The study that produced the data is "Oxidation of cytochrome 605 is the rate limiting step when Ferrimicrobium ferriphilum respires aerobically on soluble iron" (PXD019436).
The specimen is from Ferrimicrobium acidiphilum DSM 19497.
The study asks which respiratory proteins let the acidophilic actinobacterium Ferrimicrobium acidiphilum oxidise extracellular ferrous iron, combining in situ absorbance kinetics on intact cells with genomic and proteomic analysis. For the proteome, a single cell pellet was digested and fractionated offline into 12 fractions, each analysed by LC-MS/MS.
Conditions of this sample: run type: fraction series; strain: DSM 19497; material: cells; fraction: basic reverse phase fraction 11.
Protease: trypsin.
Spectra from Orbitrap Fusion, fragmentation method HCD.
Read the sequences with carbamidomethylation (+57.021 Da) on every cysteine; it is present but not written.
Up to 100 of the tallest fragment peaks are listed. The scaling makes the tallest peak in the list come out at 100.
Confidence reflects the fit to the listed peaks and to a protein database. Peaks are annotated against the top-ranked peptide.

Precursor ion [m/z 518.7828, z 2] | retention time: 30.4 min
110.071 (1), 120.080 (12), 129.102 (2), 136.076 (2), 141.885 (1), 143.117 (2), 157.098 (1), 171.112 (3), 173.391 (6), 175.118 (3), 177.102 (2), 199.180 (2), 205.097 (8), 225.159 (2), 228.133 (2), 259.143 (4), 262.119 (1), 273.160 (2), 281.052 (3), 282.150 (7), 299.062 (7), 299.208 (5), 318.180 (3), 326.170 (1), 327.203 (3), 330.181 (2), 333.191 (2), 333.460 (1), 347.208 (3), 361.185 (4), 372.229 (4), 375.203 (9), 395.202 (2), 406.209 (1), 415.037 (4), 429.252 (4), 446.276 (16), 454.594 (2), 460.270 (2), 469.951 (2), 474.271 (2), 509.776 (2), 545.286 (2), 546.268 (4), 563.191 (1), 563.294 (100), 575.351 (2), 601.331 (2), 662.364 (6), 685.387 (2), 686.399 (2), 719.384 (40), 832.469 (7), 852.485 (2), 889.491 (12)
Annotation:
175.118,y1
395.202,y3
563.294,y5
282.150,y5^2
662.364,y6
719.384,y7
832.469,y8
889.491,y9
205.097,b2
318.180,b3
375.203,b4
474.271,b5
546.268,y5-17
177.102,a2
347.208,a4
446.276,a5
509.776,precursor-18^2
129.102,internal-GV-28
143.117,internal-GL-28
157.098,internal-GV
171.112,internal-GL
228.133,internal-GLG
327.203,internal-GLGV
120.080,imm. F
136.076,imm. Y
First choice: FGLGVPAGYR 99%
Calculated monoisotopic mass: 1035.5502 Da | Error: +0.9 ppm | Bonds covered: 7 of 9 | Source protein: Phosphoglycerate kinase (pgk, A0A0D8FUS2) | Organism: Ferrimicrobium acidiphilum | Neutral mass: 1035.551 Da